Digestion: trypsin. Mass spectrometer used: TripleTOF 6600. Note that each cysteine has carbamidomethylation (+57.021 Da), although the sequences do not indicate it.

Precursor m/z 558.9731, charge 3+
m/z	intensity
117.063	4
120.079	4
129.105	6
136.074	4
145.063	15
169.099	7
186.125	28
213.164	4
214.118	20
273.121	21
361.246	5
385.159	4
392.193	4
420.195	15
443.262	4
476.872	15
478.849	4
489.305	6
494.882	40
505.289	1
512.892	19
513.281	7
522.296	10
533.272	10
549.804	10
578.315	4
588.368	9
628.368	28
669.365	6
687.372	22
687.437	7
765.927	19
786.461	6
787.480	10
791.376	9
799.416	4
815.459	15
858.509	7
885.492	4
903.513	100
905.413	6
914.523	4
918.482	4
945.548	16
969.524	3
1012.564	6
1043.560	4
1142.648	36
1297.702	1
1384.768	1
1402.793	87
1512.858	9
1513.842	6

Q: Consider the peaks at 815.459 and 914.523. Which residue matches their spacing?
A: Observed difference: 99.064. Matching residue: valine (V). Residue mass: 99.068.

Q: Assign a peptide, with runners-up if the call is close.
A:
1) SGQFIVEVKPQEVSK (confidence 0.99)

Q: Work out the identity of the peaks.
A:
- 1402.793: y12
- 1142.648: y10
- 628.368: y11 2+
- 687.372: y6
- 273.121: b3
- 765.927: y13 2+
- 145.063: b2
- 420.195: b4
- 815.459: y7
- 522.296: y9 2+
- 533.272: b5
- 1512.858: y13-H2O
- 513.281: y9-H2O 2+
- 1513.842: y13-NH3
- 669.365: y6-H2O
- 120.079: imm. F
- 392.193: a4
- 914.523: y8
- 1043.560: y9
- 1384.768: y12-H2O

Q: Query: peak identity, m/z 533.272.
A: The signal at m/z 533.272 is annotated b5: the first 5 residues (SGQFI), charge 1+.